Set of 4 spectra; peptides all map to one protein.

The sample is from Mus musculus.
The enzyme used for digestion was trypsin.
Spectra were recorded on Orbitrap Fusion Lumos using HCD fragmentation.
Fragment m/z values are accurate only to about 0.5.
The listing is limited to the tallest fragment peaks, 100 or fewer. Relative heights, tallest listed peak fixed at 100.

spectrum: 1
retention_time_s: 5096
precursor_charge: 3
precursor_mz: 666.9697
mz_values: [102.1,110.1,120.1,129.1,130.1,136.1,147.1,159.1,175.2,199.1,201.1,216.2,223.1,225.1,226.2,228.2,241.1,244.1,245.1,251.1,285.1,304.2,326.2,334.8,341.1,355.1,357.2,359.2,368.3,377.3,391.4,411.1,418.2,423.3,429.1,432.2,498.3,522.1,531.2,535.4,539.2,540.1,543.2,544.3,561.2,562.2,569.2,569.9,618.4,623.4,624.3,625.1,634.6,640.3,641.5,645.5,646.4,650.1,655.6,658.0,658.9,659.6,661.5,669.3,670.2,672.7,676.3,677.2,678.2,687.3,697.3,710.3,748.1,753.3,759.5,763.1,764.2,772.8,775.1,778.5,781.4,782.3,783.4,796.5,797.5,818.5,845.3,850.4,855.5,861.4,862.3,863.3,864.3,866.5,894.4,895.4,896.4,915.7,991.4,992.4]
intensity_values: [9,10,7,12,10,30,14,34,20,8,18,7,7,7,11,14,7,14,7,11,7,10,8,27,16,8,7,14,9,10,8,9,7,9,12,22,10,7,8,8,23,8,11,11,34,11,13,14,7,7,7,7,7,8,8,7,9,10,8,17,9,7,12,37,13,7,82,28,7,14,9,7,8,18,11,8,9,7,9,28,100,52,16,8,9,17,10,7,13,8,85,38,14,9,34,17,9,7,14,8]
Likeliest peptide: HLC[Carbamidomethyl]QEIINEWDEQER
Conf.: near certain
Identified fragments: immonium H 110.1, immonium W 159.1, y1 175.2, a2 223.1, b2 251.1, y2 304.2, b5++ 334.8, b3 411.1, y3 432.2, b4-NH3 522.1, b4 539.2, b4 isotope 540.1, y4 561.2, y4 isotope 562.2, b9++ 569.2, a5 640.3, y5 676.3, y5 isotope 677.2, a6 753.3, b6 781.4, b6 isotope 782.3, y6-NH3 845.3, y6 862.3, y6 isotope 863.3, b7 894.4, b7 isotope 895.4, y7 991.4, y7 isotope 992.4

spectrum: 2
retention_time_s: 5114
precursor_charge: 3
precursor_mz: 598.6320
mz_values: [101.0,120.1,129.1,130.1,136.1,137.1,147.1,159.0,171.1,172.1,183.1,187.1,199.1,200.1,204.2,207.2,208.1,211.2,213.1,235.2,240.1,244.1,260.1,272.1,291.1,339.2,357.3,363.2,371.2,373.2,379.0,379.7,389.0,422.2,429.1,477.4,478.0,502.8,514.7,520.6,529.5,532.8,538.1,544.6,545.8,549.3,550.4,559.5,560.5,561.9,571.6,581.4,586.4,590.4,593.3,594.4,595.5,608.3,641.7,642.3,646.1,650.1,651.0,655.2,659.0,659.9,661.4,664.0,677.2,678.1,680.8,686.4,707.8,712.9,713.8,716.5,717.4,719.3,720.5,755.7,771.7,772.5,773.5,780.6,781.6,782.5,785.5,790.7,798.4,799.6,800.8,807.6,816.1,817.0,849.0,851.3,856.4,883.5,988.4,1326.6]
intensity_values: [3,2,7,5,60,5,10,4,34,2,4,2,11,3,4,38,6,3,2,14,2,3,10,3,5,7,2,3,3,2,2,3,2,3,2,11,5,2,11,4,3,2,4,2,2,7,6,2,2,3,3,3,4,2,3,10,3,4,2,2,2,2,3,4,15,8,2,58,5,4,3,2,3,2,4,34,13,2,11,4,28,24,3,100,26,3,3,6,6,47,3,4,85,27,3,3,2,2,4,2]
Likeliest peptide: YAQDELRQLQC[Carbamidomethyl]ELK
Conf.: near certain
Identified fragments: y1-H2O 129.1, immonium Y 136.1, y1 147.1, a2 207.2, b2 235.2, y2 260.1, b3 363.2, b8++ 502.8, y12-H2O+++ 514.7, y4 549.3, b9++ 559.5, y9++ 594.4, y10++ 659.0, y11++ 716.5, b6 720.5, y12-H2O++ 771.7, y12++ 780.6, y13++ 816.1

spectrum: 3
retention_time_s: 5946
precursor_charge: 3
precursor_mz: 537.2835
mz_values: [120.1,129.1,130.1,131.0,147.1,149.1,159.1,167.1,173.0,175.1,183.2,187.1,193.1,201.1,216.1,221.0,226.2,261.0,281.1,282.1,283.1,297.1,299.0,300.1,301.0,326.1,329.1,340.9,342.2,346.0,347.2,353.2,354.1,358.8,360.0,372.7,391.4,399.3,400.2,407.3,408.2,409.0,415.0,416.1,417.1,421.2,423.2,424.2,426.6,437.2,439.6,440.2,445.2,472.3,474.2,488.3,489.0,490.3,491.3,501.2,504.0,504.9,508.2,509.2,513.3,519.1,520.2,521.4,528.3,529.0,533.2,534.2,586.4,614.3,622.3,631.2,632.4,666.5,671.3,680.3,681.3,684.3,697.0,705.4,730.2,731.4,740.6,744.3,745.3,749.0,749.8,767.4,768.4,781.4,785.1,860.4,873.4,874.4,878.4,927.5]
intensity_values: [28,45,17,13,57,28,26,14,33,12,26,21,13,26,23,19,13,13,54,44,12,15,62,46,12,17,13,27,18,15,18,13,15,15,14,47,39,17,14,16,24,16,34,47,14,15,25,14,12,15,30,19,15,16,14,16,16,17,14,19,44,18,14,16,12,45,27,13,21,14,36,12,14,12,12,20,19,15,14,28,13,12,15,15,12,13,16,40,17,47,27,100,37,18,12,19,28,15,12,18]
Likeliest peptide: ISKWNDVSFWSIK
Conf.: near certain
Identified fragments: immonium F 120.1, y1-H2O 129.1, y1 147.1, immonium W 159.1, a2 173.0, b2 201.1, b3 329.1, y3 347.2, b6++ 372.7, y4 533.2, y4 isotope 534.2, y5 680.3, y5 isotope 681.3, y11++ 705.4, b6 744.3, b6 isotope 745.3, y12++ 749.0, y6 767.4, y6 isotope 768.4

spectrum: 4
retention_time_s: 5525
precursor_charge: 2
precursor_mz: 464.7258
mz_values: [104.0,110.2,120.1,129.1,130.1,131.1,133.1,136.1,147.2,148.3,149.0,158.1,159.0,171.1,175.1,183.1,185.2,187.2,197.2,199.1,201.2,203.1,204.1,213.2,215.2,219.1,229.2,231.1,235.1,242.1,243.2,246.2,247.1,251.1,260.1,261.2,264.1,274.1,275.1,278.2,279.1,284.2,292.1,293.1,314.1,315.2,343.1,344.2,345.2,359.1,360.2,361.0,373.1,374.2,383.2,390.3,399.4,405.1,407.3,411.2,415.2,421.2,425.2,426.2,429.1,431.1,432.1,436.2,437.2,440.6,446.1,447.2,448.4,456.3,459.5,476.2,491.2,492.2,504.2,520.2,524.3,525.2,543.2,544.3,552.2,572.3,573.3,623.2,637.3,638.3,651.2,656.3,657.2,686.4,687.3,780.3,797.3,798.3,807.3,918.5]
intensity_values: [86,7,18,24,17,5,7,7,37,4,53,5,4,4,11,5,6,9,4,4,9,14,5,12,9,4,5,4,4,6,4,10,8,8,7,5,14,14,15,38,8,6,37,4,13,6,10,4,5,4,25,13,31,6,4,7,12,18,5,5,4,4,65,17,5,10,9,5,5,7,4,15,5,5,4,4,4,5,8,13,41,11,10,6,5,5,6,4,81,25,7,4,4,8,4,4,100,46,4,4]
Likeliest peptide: MC[Carbamidomethyl]LVFMK
Conf.: near certain
Identified fragments: immonium F 120.1, y1-H2O 129.1, y1 147.2, y2-H2O 260.1, a2 264.1, b2-H2O 274.1, y2 278.2, b2 292.1, y6++ 399.4, b3 405.1, y3 425.2, y3 isotope 426.2, a4 476.2, b4 504.2, y4 524.3, y4 isotope 525.2, y5 637.3, y5 isotope 638.3, b5 651.2, y6-NH3 780.3, y6 797.3, y6 isotope 798.3

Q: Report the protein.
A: Midasin (Mdn1, A2ANY6).